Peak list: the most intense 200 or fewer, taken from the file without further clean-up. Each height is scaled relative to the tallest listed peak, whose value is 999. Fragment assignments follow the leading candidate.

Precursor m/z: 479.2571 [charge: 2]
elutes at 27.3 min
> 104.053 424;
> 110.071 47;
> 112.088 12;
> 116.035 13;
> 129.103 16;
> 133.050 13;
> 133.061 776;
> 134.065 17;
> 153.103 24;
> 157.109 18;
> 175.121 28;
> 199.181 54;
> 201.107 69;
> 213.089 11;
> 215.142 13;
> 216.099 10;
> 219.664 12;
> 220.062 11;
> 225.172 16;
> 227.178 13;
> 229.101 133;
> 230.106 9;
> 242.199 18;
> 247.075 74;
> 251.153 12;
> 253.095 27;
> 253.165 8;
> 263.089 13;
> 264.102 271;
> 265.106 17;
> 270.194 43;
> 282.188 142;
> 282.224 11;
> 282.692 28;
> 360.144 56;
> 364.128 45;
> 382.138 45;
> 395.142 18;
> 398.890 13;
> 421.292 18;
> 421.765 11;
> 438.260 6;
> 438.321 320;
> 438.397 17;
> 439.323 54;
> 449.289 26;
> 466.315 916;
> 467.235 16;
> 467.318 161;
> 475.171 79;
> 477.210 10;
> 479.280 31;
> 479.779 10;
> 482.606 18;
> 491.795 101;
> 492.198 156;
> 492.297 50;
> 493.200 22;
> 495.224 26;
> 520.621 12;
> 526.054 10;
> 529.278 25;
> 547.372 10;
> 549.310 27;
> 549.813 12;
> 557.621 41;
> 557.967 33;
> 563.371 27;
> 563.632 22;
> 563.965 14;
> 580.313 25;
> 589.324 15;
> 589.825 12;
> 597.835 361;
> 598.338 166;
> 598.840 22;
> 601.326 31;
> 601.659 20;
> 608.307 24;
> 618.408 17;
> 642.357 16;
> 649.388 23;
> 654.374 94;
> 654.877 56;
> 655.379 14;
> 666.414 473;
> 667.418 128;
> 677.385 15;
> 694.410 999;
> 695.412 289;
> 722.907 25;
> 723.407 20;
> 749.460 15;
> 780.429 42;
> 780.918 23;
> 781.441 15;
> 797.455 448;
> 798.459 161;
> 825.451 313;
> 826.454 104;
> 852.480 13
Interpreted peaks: 133.061 (y1 +N) | 264.102 (y2 +M) | 395.142 (y3 +M) | 492.198 (y4 +P) | 270.194 (b2 +RL) | 466.315 (b4 +PV) | 563.371 (b5 +P) | 282.188 (b5++) | 694.410 (b6 +M) | 825.451 (b7 +M) | 116.035 (y1-NH3) | 247.075 (y2-NH3) | 475.171 (y4-NH3) | 253.165 (b2-NH3) | 449.289 (b4-NH3) | 677.385 (b6-NH3) | 242.199 (a2) | 438.321 (a4) | 666.414 (a6) | 797.455 (a7) | 201.107 (int PM-CO) | 229.101 (int PM) | 263.089 (int MM) | 360.144 (int PMM) | 104.053 (imm. M) | 112.088 (imm. R-NH3) | 134.065 (y1 isotope) | 230.106 (int PM isotope) | 265.106 (y2 isotope) | 282.692 (b5++ isotope) | 439.323 (a4 isotope) | 467.318 (b4 isotope) | 493.200 (y4 isotope) | 667.418 (a6 isotope) | 695.412 (b6 isotope) | 798.459 (a7 isotope) | 826.454 (b7 isotope)
Interpretation: RLPVPMMN (confident, 98%)
Mods: none
Molecular formula: C41H72N12O10S2
Monoisotopic mass: 956.4936 Da
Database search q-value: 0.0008
Protein match: Enolase (eno, A0A1M6C4K1)

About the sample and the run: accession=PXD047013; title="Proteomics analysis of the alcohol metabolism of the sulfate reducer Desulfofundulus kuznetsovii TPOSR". The sample comes from Desulfofundulus sp. TPOSR. Sample details: strain: TPOSR (DSM 110707); genome: GCF_011393055.1; material: cells; treatment: lactate (20 mM) as electron donor; time: mid-exponential phase. Protease used: trypsin. Run on Orbitrap Exploris 480, fragmented with HCD.